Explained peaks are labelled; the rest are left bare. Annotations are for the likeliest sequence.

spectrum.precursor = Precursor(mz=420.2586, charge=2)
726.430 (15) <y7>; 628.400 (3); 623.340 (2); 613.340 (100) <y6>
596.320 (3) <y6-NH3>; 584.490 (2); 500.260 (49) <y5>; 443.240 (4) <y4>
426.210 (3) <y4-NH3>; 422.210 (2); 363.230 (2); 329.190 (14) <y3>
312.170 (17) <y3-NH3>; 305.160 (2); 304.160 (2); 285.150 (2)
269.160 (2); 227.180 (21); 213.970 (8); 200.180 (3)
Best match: LLLGNPGR
Confidence: 0.99
Competing matches: -
Mods: none
Theoretical neutral mass: 838.5025 Da
Precursor mass error: +0.2 ppm
Intensity explained: 80%
Bonds covered: 5 of 7
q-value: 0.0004
Precursor neutral mass: 838.503 Da
Specificity: one end was not made by the enzyme
Order taken from the database: P6-R8

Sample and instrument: Sample species: Rattus norvegicus. Cleaved with trypsin. The instrument in this experiment was Q Exactive HF-X.